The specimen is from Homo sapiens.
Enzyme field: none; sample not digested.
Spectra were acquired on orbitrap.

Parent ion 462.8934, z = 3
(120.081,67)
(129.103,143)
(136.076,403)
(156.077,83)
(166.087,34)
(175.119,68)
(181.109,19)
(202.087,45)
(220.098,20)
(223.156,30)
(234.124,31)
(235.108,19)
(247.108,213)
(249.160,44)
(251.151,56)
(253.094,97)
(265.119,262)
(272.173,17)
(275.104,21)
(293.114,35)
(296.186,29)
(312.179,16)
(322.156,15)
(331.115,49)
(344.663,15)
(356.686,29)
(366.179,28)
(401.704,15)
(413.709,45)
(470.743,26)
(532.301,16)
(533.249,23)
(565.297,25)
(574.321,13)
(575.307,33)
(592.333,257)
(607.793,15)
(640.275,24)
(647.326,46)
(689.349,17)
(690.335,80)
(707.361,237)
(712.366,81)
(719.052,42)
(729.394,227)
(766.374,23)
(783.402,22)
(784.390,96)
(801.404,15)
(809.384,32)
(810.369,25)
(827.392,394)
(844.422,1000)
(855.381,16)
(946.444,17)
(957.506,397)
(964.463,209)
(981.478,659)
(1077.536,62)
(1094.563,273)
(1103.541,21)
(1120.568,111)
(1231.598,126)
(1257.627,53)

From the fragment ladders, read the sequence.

Precursor m/z = 462.8934, charge = 3+, neutral mass = 1385.658 Da.

Reading the y ions from the C-terminus, with water plus a proton (19.018) as the start:
y1 156.077: +137.059 = H
y2 312.179: +156.102 = R
y? 729.394: +417.215 = a gap, not read here
y? 844.422: +115.028 = D
y? 981.478: +137.056 = H
y? 1094.563: +113.085 = L/I
y? 1257.627: +163.064 = Y
From the last y ion to the whole peptide (MH+): 129.04 = E

b series, read from the N-terminus, beginning at a proton (1.007):
b2 293.114: +292.107 = a mass that would fit E + Y
b? 1231.598: +938.484 = a gap, not read here
Subtract the last b ion from the whole peptide (MH+, less water): 137.06 = H

These singly charged ions give only part of the sequence: EYLHD[gap 417.215]RH. Each L may be isoleucine.

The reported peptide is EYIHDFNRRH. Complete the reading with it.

417.215 Da is FNR, whose residues add up to 417.212.
Total: 1385.659 Da calculated, 1385.658 Da from the precursor.

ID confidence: secure, 99%
Peaks accounted for: 844.422 = y6 | 981.478 = y7 | 136.076 = imm(Y) | 827.392 = y6-NH3 | 1094.563 = y8 | 265.119 = a2 | 729.394 = y5 | 1231.598 = b9 | 253.094 = HD internal | 156.077 = y1 | 712.366 = y5-NH3 | 120.081 = imm(F) | 1077.536 = y8-NH3 | 251.151 = IH internal | 1257.627 = y9 | 413.709 = y6-H2O 2+ | 293.114 = b2 | 223.156 = IH-CO internal | 356.686 = y5-NH3 2+ | 366.179 = IHD internal | 565.297 = y4-NH3 | 640.275 = b5-H2O | 533.249 = DFNR internal | 275.104 = b2-H2O | 312.179 = y2 | 607.793 = b9-NH3 2+ | 574.321 = FNRR internal